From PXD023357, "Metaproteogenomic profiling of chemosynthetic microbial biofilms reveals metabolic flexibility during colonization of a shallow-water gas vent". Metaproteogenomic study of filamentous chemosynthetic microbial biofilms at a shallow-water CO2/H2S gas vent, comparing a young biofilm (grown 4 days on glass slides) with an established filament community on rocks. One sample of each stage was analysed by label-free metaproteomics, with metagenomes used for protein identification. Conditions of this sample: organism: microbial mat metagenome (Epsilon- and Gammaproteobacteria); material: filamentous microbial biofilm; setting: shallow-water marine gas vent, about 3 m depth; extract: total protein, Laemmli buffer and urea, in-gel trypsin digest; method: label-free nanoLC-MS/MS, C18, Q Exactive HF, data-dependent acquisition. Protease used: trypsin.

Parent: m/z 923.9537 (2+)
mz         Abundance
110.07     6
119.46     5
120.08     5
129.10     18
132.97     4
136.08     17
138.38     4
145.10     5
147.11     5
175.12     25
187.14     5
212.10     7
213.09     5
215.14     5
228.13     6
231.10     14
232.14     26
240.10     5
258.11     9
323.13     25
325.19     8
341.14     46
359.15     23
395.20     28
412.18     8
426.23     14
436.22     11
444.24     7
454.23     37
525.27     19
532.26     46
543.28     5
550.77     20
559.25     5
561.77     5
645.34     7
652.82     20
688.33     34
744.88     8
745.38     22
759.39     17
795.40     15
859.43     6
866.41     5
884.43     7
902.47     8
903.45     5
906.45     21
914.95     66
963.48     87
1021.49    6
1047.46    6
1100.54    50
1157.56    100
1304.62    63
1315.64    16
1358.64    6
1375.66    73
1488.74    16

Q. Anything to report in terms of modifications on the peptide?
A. None to report.

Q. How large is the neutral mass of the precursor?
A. First m/z − 1.00728, then × 2: 1845.893 Da.

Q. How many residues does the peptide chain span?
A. Length: 17 residues.

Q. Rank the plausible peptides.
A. EGATIAFGHGFNIHYGR
Est. probability: 0.99

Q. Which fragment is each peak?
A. 1157.56: y10, 963.48: y8, 1375.66: y12, 914.95: prec-H2O^2, 1304.62: y11, 1100.54: y9, 532.26: y4, 341.14: b4-H2O, 454.23: b5-H2O, 688.33: y12^2, 395.20: y3, 232.14: y2, 175.12: y1, 359.15: b4, 550.77: y9^2, 652.82: y11^2, 525.27: b6-H2O, 759.39: y6, 136.08: immonium Y, 1488.74: y13, 1315.64: b13, 795.40: y14^2, 258.11: b3, 744.88: y13^2, 884.43: b9, 645.34: y5, 859.43: y16^2, 228.13: internal NI, 110.07: immonium H, 1358.64: y12-NH3, 866.41: b9-H2O, 543.28: b6, 120.08: immonium F, 187.14: internal TI-CO, 215.14: internal TI, 240.10: b3-H2O

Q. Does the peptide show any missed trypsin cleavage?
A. No, none.